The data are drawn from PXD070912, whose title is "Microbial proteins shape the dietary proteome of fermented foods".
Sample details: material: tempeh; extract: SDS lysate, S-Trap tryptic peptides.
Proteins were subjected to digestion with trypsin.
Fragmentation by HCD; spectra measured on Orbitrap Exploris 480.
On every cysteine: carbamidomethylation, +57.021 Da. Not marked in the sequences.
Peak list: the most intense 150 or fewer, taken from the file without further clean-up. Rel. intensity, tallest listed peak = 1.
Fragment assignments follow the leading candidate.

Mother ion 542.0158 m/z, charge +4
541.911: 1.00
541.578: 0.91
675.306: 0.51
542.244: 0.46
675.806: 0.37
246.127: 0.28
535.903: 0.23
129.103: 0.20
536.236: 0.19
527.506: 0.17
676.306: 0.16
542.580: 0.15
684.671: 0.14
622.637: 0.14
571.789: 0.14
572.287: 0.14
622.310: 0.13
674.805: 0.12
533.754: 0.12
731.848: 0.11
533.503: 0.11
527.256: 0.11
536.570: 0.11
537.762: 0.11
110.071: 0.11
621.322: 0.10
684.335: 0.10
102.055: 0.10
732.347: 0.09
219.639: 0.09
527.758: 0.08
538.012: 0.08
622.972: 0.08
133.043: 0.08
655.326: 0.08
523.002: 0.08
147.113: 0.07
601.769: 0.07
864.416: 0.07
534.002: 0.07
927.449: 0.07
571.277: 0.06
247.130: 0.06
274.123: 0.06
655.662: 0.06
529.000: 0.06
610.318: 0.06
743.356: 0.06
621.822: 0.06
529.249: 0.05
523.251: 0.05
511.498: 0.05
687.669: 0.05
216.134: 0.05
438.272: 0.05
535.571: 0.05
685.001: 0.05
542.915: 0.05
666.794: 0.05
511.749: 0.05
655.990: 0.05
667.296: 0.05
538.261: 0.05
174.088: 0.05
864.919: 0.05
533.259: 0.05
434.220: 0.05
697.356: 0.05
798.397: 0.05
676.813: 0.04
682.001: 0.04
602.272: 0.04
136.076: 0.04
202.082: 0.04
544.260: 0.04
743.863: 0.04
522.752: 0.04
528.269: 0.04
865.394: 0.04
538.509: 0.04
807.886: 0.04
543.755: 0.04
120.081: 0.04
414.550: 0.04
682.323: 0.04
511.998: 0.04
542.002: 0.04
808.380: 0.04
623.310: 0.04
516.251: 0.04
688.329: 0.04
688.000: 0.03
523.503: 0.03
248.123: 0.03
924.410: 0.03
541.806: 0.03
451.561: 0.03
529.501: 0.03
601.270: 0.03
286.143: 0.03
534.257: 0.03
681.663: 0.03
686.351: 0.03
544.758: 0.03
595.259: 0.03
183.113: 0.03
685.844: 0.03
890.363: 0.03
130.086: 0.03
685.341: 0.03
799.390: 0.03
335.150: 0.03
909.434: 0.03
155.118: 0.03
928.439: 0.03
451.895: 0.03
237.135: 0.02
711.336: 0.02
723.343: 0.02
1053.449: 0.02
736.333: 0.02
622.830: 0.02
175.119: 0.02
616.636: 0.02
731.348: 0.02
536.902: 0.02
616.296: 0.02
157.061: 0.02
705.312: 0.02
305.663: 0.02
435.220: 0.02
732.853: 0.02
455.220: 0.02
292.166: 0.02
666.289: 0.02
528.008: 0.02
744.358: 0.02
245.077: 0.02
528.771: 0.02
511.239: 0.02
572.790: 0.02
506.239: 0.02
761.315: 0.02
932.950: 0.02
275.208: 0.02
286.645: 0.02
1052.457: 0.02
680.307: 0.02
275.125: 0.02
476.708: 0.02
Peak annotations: 147.11 (y1), 275.21 (y2), 438.27 (y3), 219.64 (y3++), 610.32 (y5), 305.66 (y5++), 697.36 (y6), 798.40 (y7), 927.45 (y8), 528.27 (y9++), 571.79 (y10++), 621.32 (y11++), 414.55 (y11+++), 685.84 (y12++), 743.36 (y13++), 807.89 (y14++), 864.42 (y15++), 932.95 (y16++), 622.31 (y16+++), 655.33 (y17+++), 202.08 (b2), 924.41 (b8), 684.34 (b12++), 129.10 (y1-H2O), 130.09 (y1-NH3), 909.43 (y8-H2O), 455.22 (y8-H2O++), 174.09 (a2), 537.76 (p-NH3++++), 102.06 (imm(E)), 110.07 (imm(H)), 136.08 (imm(Y)), 528.77 (y9++ 13C), 538.01 (p-NH3++++ 13C), 538.26 (p-NH3++++ 13C2), 538.51 (p-NH3++++ 13C3), 572.29 (y10++ 13C), 572.79 (y10++ 13C2), 621.82 (y11++ 13C), 655.66 (y17+++ 13C), 655.99 (y17+++ 13C2), 686.35 (y12++ 13C), 743.86 (y13++ 13C), 744.36 (y13++ 13C2), 808.38 (y14++ 13C), 864.92 (y15++ 13C)
Candidate: NSVHLEDEVSKETSGDYKK - 99%
PTMs: none
Molecular formula: C91H145N25O36
Precursor mass error: +2.6 ppm
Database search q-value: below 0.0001
Measured neutral mass: 2164.034 Da